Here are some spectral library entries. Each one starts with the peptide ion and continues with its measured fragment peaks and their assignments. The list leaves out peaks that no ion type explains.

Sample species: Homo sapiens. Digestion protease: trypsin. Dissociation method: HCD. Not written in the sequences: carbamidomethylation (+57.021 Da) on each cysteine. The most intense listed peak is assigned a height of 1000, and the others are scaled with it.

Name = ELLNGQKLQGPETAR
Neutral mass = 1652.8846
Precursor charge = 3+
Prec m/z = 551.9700
# Ion m/z;rel. int.;assignment
175.119;97;y(1)
186.087;31;int(GQ)
215.139;855;a(2)
225.123;116;b(2)-H2O
228.134;107;int(LN)
242.150;30;int(LQ)
243.133;271;b(2)
287.153;146;y(5)++
300.131;44;int(NGQ)
315.664;31;y(6)++
338.207;107;b(3)-H2O
347.204;177;y(3)
427.265;98;int(GQKL)
476.246;79;y(4)
491.767;45;y(9)-NH3++
500.284;200;y(9)++
509.271;36;b(5)-H2O
541.306;43;b(10)++
573.296;234;y(5)
592.821;320;y(11)++
630.320;1000;y(6)
641.331;257;y(12)-NH3++
649.844;694;y(12)++
697.875;145;y(13)-NH3++
706.388;428;y(13)++
740.370;37;y(7)-H2O
741.345;183;y(7)-NH3
758.376;544;y(7)
871.459;487;y(8)
879.499;33;b(8)-NH3
999.556;171;y(9)
END
How sure: 99%

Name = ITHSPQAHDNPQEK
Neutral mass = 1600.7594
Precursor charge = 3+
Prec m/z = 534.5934
# Ion m/z;rel. int.;assignment
101.071;51;immonium Q
102.055;69;immonium E
110.071;1000;immonium H
129.102;646;y(1)-H2O
130.086;181;y(1)-NH3
147.113;248;y(1)
187.144;209;a(2)
258.145;158;y(2)-H2O
276.153;53;y(2)
334.187;49;b(3)-H2O
352.197;62;b(3)
463.216;204;y(12)+++
496.898;152;y(13)+++
501.268;119;y(4)
551.257;70;b(10)++
582.272;194;y(10)++
615.308;61;y(5)
617.280;50;y(11)-NH3++
625.791;257;y(11)++
663.280;57;int(PQAHDN)
685.315;120;y(12)-H2O++
694.312;123;y(12)++
730.331;145;y(6)
867.384;54;y(7)
1250.564;45;y(11)
END
How sure: 99%

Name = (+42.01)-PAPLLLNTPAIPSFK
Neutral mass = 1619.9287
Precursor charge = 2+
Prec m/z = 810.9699
# Ion m/z;rel. int.;assignment
112.076;43;a(1)
120.081;372;immonium F
129.102;204;y(1)-H2O
130.086;44;y(1)-NH3
140.071;162;b(1)
147.113;116;y(1)
169.098;44;int(AP)
183.113;49;a(2)
183.149;343;int(PL-CO)
185.092;65;int(PS)
185.128;125;int(AI)
199.181;57;int(LL-CO)
211.108;140;b(2)
211.144;336;int(PL)
227.176;138;int(LL)
228.134;101;int(LN)
294.181;111;y(2)
308.160;243;b(3)
324.227;375;int(PLL)
393.249;157;a(4)
421.244;388;b(4)
437.312;46;int(PLLL)
460.254;62;y(4)-H2O
478.266;1000;y(4)
534.328;266;b(5)
705.928;109;y(13)++
759.451;211;y(7)
860.488;102;y(8)
862.499;129;b(8)
974.533;129;y(9)
1087.607;130;y(10)
END
How sure: 99%